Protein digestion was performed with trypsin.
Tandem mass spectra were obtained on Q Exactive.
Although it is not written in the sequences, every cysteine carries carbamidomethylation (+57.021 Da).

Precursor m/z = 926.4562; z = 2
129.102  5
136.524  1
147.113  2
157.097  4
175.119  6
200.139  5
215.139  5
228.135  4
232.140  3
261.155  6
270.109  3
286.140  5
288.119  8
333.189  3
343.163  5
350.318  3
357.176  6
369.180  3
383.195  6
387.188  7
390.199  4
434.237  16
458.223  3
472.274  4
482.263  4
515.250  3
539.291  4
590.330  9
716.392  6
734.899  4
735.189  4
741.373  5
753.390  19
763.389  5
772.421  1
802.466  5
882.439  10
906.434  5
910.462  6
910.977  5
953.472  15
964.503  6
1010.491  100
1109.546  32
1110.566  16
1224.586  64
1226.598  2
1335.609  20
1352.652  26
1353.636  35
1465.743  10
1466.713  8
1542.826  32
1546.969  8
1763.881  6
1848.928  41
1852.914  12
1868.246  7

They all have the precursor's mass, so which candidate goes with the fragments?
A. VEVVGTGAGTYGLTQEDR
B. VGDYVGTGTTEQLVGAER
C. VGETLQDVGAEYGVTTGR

VGETLQDVGAEYGVTTGR (C). b and y ions matched in the spectrum: 1 for A, 3 for B and 16 for C.

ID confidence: 0.99
Peak assignments:
129.10,a2
157.10,b2
175.12,y1
215.14,internal TL
228.14,internal VGA
232.14,y2
270.11,internal GET-H2O
286.14,b3
288.12,internal GET
333.19,y3
343.16,internal QDV
357.18,internal LQD
369.18,b4-H2O
387.19,b4
434.24,y4
458.22,internal TLQD
482.26,b5-H2O
590.33,y6
753.39,y7
882.44,y8
953.47,y9
1010.49,y10
1109.55,y11
1224.59,y12
1335.61,y13-NH3
1352.65,y13
1465.74,y14